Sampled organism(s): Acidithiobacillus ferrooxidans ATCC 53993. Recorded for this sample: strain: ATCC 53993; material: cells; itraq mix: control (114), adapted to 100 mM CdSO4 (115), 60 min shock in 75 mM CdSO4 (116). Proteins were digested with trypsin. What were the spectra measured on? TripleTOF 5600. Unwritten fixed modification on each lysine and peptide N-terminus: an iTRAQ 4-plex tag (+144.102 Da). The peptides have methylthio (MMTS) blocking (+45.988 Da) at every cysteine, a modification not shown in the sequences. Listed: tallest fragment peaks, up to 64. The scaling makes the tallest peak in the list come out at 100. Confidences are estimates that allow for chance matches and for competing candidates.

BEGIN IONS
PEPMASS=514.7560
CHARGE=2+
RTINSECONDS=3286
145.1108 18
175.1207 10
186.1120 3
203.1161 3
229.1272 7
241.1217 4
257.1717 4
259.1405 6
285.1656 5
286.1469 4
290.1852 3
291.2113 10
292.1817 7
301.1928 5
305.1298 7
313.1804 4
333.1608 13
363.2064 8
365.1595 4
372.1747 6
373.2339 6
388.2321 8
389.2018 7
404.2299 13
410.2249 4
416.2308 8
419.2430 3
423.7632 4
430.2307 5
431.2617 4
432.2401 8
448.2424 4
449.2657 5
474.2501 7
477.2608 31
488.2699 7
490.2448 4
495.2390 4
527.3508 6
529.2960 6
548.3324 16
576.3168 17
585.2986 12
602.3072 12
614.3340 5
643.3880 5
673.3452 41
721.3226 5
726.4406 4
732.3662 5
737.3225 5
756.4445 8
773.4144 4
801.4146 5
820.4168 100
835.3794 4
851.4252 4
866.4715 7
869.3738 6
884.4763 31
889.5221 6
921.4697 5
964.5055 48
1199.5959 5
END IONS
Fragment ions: y1 = 175.1207, b1 = 292.1817, b3 = 477.2608, b4 = 576.3168, y2-NH3 = 305.1298, y5-CH4SO = 602.3072, y6-CH4SO = 673.3452, a3 = 449.2657, a4 = 548.3324, tag ion = 145.1108
ID: FANVMM(+15.99)R
Estimated probability: 80%
Alternatives: FANVM(+15.99)MR (10%)
These differ only in where the modification sits.
From protein: Small ribosomal subunit protein uS7 (rpsG, B5ELX5); Species: Acidithiobacillus ferrooxidans